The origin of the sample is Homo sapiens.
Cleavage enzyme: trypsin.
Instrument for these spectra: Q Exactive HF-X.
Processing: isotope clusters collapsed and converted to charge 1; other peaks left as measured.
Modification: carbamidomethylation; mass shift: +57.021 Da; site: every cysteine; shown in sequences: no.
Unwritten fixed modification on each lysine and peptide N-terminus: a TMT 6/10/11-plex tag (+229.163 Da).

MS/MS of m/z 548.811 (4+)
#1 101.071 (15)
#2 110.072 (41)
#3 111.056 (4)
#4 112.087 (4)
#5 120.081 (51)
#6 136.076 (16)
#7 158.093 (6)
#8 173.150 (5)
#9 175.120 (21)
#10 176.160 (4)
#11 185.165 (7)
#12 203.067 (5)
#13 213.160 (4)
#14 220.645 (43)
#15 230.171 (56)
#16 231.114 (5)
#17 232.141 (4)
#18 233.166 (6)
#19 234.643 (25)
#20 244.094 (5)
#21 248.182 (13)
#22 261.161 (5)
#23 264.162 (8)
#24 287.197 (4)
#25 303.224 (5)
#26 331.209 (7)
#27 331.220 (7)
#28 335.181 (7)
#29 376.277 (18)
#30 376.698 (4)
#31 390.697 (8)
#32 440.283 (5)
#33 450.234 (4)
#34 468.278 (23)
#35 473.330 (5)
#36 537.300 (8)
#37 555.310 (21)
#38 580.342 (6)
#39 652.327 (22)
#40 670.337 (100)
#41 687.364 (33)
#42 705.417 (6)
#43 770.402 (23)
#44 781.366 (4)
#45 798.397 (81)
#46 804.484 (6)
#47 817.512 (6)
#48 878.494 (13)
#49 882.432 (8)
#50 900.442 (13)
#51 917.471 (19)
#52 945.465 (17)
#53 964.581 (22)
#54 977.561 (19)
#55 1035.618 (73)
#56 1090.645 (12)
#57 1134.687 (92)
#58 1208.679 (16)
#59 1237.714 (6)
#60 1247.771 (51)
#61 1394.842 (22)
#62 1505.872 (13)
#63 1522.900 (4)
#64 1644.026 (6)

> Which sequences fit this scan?
1. THSDQFLVAFKEVGR: 0.99

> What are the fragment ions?
175.120 -> y1, 232.141 -> y2, 331.209 -> y3, 817.512 -> y5, 964.581 -> y6, 1035.618 -> y7, 1134.687 -> y8, 1247.771 -> y9, 1394.842 -> y10, 1522.900 -> y11, 331.220 -> b1, 468.278 -> b2, 234.643 -> b2^2, 555.310 -> b3, 670.337 -> b4, 798.397 -> b5, 945.465 -> b6, 158.093 -> y1-NH3, 1505.872 -> y11-NH3, 537.300 -> b3-H2O, 652.327 -> b4-H2O, 781.366 -> b5-NH3, 390.697 -> b5-H2O^2, 303.224 -> a1, 440.283 -> a2, 770.402 -> a5, 917.471 -> a6, 185.165 -> internal LV-CO, 203.067 -> internal SD, 213.160 -> internal LV, 233.166 -> internal FL-CO, 244.094 -> internal DQ, 261.161 -> internal FL, 705.417 -> internal AFKE, 101.071 -> imm(Q), 110.072 -> imm(H), 112.087 -> imm(R-NH3), 120.081 -> imm(F), 230.171 -> tag ion

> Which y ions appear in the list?
y1, y2, y3, y5, y6, y7, y8, y9, y10 and y11.